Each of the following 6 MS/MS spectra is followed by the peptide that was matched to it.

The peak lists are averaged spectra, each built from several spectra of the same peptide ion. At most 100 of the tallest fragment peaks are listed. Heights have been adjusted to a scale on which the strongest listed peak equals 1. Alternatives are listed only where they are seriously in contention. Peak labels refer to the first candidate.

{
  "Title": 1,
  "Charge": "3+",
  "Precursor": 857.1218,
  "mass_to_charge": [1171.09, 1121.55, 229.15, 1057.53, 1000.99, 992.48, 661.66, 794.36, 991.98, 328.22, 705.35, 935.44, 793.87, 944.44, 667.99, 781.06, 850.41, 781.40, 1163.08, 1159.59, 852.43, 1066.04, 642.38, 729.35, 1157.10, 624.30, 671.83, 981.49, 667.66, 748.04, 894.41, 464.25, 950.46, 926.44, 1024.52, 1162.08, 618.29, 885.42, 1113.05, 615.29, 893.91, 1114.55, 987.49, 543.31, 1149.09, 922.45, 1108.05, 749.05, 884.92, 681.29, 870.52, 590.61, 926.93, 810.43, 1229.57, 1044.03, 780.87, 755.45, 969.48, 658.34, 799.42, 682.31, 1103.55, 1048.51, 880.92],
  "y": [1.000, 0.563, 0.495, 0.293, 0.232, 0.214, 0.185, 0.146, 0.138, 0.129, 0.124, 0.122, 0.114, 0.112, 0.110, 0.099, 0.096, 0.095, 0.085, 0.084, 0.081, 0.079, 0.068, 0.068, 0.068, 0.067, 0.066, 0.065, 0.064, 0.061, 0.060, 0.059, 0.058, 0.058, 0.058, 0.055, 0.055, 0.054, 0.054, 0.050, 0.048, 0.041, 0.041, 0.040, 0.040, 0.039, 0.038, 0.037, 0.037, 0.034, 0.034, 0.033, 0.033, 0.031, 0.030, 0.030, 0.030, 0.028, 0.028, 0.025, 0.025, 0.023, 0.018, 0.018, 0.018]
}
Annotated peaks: y2 (229.15); y3 (328.22); b5 (464.25); b6-18 (543.31); b12(2+) (615.29); b13(2+) (671.83); b14(2+) (729.35); b8-18 (781.40); b15(2+) (793.87); b15(2+) iso1 (794.36); b8 (799.42); b16(2+) (850.41); y8 (870.52); b17-18(2+) (884.92); b17-18(2+) iso1 (885.42); b17(2+) (893.91); b17(2+) iso1 (894.41); b18-18(2+) (935.44); b18(2+) (944.44); b19-18(2+) (991.98); b19-18(2+) iso1 (992.48); b19(2+) (1000.99); b20-18(2+) (1048.51); b20(2+) (1057.53); b21-17(2+) (1113.05); b11 (1114.55); b21(2+) (1121.55); b22-18(2+) (1162.08); y21-17(2+) (1163.08); b22(2+) (1171.09); b12 (1229.57)
Proposed peptides:
#1 GGLVHPHTSVEDLDELSTLLQVPL [confident]
Calculated mass: 2568.3435 Da
Residues whose order the peaks leave open: G1-H5, P6-T8, S9-E11, P23-L24

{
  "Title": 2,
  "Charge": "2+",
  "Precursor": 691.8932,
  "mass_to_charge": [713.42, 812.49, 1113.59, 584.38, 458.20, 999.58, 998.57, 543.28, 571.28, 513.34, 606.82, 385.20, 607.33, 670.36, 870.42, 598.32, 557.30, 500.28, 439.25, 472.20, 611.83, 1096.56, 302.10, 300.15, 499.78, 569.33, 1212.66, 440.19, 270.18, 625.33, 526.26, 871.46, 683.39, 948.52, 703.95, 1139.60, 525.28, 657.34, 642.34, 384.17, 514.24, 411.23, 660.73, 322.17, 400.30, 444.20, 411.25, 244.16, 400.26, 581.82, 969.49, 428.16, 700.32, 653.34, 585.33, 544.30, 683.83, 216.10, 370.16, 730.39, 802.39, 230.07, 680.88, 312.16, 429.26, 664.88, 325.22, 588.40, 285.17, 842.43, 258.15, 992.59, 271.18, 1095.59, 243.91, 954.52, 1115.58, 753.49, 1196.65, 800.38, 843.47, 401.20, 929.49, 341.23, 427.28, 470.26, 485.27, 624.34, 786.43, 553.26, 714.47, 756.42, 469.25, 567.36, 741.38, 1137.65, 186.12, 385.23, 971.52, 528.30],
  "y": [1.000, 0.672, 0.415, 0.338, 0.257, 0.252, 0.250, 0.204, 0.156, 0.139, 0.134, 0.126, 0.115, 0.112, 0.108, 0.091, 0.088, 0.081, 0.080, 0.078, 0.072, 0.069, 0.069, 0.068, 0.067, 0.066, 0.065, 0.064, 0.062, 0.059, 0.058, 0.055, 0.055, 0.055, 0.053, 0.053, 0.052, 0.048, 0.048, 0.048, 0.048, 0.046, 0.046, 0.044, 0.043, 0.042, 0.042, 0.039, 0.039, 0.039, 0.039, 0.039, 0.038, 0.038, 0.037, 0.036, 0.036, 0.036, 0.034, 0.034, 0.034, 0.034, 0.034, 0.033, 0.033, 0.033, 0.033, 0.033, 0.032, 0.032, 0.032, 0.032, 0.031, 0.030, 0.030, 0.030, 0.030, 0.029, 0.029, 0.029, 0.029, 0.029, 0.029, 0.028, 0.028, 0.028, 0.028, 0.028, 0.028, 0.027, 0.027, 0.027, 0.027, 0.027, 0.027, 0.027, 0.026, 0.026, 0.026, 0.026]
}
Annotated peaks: y2 (244.16); b3 (270.18); int. VEA (300.15); int. ALR (341.23); b4 (385.20); y3 (400.26); int. EALR (470.26); y8(2+) (499.78); y8(2+) iso1 (500.28); y4 (513.34); a5 (543.28); b5-18 (553.26); y9(2+) (557.30); y5-17 (567.36); b5 (571.28); y5 (584.38); y10-17(2+) (598.32); y10(2+) (606.82); y10(2+) iso1 (607.33); a6 (642.34); b6 (670.36); y6 (713.42); y7 (812.49); a8 (842.43); b8 (870.42); y8 (998.57); y8 iso1 (999.58); y9-18 (1095.59); y9-17 (1096.56); y9 (1113.59); b10 (1139.60); y10 (1212.66)
Proposed peptides:
#1 GLVDWVEALRPK [confident]
Calculated mass: 1381.7718 Da
Residues whose order the peaks leave open: G1-L2, P11-K12

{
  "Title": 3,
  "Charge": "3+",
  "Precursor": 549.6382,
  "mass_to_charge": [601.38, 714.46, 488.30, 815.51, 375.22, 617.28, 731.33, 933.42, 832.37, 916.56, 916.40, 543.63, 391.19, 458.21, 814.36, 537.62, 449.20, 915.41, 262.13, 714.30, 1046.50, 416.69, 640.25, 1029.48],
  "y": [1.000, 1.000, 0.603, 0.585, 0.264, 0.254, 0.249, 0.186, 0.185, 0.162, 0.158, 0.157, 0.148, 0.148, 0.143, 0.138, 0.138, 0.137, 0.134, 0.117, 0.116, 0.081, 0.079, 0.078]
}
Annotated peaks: y2 (262.13); y3 (375.22); b3 (391.19); b7(2+) (416.69); b8-18(2+) (458.21); y4 (488.30); p-18(3+) (543.63); y5 (601.38); b5 (617.28); b6-17 (714.30); y6 (714.46); b6 (731.33); b7-18 (814.36); y7 (815.51); b7 (832.37); b8-18 (915.41); b8-18 iso1 (916.40); y8 (916.56); b8 (933.42); b9 (1046.50)
Proposed peptides:
#1 FKDPENTTLIILDK [confident]
Calculated mass: 1645.8927 Da
Residues whose order the peaks leave open: F1-D3, P4-E5, D13-K14

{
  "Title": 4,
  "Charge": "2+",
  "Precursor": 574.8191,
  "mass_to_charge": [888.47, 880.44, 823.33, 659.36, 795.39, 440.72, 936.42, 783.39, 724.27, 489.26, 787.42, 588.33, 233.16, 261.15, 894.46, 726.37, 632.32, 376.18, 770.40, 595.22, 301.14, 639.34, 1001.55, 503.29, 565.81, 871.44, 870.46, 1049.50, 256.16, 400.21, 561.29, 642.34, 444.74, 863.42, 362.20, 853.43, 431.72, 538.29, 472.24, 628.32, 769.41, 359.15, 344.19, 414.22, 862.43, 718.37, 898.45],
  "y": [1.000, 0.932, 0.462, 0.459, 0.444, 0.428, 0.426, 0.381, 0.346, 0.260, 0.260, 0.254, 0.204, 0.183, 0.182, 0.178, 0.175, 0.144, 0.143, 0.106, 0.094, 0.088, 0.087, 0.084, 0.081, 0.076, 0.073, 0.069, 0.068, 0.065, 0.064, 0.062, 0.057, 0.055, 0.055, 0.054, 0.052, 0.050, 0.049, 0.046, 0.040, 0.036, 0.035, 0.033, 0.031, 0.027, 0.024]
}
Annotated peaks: a2 (233.16); b2 (261.15); int. TQA (301.14); b3-18 (344.19); y3-17 (359.15); b3 (362.20); y3 (376.18); int. TQAV (400.21); int. ITQA (414.22); y8(2+) (444.74); b4-18 (472.24); y4 (489.26); b5 (561.29); p-18(2+) (565.81); y5 (588.33); y6 (659.36); y7-18 (769.41); y7-17 (770.40); y7 (787.42); b8-18 (870.46); b8-17 (871.44); b8 (888.47); y9 (1001.55)
Proposed peptides:
#1 FITQAVLDNK [confident]
Calculated mass: 1147.6237 Da
Residues whose order the peaks leave open: N9-K10

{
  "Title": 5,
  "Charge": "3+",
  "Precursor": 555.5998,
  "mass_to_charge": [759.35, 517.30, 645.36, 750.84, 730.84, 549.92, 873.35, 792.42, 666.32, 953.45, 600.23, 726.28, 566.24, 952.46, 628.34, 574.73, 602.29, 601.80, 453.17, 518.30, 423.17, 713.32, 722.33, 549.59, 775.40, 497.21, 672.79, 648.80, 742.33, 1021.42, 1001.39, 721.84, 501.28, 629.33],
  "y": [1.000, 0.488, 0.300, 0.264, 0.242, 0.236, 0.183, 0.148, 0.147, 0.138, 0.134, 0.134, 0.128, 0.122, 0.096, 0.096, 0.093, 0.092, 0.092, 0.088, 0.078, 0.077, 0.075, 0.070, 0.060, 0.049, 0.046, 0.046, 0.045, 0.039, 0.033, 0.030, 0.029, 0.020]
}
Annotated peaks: int. GEEH (453.17); y4 (517.30); y4 iso1 (518.30); p-18(3+) (549.59); p-17(3+) (549.92); b9(2+) (574.73); b5 (600.23); y9(2+) (601.80); y9(2+) iso1 (602.29); y5-17 (628.34); y5 (645.36); y10(2+) (666.32); b11-18(2+) (672.79); b6 (713.32); y11-18(2+) (721.84); y11-17(2+) (722.33); y11(2+) (730.84); y12-17(2+) (750.84); y12(2+) (759.35); y6-17 (775.40); y6 (792.42); b7 (873.35); y7 (952.46); y7 iso1 (953.45)
Proposed peptides:
#1 FGEEHLC[Carbamidomethyl]FQTLQR [confident]
Calculated mass: 1663.7777 Da
Residues whose order the peaks leave open: T10-R13

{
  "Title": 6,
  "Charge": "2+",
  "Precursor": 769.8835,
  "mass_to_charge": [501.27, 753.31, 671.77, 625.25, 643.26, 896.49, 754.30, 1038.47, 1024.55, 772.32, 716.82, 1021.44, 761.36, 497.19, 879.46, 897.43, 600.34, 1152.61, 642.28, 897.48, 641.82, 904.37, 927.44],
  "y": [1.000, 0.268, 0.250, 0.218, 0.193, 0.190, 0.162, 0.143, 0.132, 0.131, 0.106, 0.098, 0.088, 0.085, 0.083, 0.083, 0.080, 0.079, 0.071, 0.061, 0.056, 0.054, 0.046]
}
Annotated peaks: b4-18 (497.19); y4 (501.27); y5 (600.34); b5-18 (625.25); b5 (643.26); b6-18 (753.31); b6-17 (754.30); p-17(2+) (761.36); y8-17 (879.46); y8 (896.49); y8 iso1 (897.48); b9-17 (1021.44); y9 (1024.55); b9 (1038.47); y10 (1152.61)
Proposed peptides:
#1 EQEQQQPAVPWAK [probable]
Calculated mass: 1537.7525 Da
Residues whose order the peaks leave open: E1-E3, Q6-A8, P10-K13

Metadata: Organism(s): Zea mays. Fragmentation technique: CID.